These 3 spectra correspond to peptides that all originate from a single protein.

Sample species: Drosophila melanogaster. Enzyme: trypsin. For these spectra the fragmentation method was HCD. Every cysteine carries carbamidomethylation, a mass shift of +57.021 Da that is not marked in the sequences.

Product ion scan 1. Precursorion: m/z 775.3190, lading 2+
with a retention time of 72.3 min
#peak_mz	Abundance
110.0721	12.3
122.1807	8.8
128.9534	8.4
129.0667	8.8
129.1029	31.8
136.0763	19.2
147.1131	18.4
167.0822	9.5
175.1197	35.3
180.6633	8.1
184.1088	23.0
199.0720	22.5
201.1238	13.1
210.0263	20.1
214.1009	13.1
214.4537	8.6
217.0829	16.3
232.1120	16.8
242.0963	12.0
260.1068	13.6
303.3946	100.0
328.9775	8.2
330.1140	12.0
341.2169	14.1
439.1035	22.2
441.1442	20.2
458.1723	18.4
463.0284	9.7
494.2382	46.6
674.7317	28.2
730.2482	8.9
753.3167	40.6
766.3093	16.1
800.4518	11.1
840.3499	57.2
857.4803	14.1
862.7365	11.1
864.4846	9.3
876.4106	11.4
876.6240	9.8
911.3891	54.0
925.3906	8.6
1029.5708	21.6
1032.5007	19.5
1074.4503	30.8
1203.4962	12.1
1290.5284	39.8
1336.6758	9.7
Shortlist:
#1 QMSEYASGSN[Deamidated]GFDR, probability 98%
Peak annotations: 175.1197 y1, 494.2382 y4, 753.3167 y7, 840.3499 y8, 911.3891 y9, 1074.4503 y10, 1203.4962 y11, 1290.5284 y12, 260.1068 b2, 242.0963 b2-H2O, 330.1140 b3-NH3, 458.1723 b4-H2O, 232.1120 a2, 766.3093 parent-H2O(2+), 199.0720 internal SE-H2O, 217.0829 internal SE, 136.0763 Imm-Y

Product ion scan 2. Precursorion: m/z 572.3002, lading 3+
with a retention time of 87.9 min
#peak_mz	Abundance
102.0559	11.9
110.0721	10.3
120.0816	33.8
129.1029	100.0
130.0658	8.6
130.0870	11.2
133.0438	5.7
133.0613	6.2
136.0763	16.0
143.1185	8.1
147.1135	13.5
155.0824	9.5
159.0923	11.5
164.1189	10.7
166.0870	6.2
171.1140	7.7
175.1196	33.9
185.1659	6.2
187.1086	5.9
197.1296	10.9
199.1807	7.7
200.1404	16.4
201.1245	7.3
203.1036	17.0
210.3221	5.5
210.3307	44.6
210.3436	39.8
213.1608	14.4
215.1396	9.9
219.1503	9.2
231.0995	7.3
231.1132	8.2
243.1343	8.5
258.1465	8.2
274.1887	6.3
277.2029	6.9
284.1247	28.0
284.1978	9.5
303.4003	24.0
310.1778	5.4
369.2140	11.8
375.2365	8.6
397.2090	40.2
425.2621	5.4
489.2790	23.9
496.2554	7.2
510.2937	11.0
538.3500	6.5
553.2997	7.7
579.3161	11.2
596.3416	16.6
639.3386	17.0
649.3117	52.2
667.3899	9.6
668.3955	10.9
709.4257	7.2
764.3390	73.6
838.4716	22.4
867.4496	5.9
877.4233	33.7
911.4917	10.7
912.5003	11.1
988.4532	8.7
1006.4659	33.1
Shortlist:
#1 AKPGELIEIDCNTVR, probability 99%
Peak annotations: 175.1196 y1, 274.1887 y2, 375.2365 y3, 489.2790 y4, 649.3117 y5, 764.3390 y6, 877.4233 y7, 1006.4659 y8, 200.1404 b2, 596.3416 b6, 709.4257 b7, 838.4716 b8, 988.4532 y8-H2O, 579.3161 b6-NH3, 284.1247 internal PGE, 397.2090 internal PGEL, 510.2937 internal PGELI, 639.3386 internal PGELIE, 102.0559 Imm-E, 133.0438 Imm-C(cam)

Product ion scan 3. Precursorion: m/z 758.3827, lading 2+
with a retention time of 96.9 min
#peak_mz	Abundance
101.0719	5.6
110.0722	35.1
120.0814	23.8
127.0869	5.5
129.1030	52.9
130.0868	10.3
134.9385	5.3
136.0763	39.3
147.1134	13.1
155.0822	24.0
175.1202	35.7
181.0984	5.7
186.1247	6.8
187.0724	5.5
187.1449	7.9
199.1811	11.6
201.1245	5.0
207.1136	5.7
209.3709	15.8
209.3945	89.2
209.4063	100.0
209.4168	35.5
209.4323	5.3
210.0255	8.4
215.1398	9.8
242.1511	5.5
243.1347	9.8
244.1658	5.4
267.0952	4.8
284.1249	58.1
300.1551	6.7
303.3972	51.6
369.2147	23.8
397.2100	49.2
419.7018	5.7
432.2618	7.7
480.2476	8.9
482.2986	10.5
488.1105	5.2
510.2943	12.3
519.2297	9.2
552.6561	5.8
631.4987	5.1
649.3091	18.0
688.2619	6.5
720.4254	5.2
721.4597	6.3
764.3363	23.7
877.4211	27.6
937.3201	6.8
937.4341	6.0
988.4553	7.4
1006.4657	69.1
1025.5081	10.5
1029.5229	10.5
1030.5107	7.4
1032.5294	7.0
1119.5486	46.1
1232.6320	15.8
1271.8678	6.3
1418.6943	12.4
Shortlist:
#1 PGELIEIDCNTVR, probability 99%
Peak annotations: 175.1202 y1, 649.3091 y5, 764.3363 y6, 877.4211 y7, 1006.4657 y8, 1119.5486 y9, 1232.6320 y10, 1418.6943 y12, 155.0822 b2, 284.1249 b3, 397.2100 b4, 510.2943 b5, 988.4553 y8-H2O, 127.0869 a2, 369.2147 a4, 482.2986 a5, 300.1551 internal GEL

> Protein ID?
CG16985 protein (BcDNA:RE30174, Q9VZZ6).

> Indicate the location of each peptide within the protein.
QMSEYASGSNGFDR (13-26), AKPGELIEIDCNTVR (96-110), PGELIEIDCNTVR (98-110).

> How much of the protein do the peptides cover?
29 of 149 residues, which is 19%.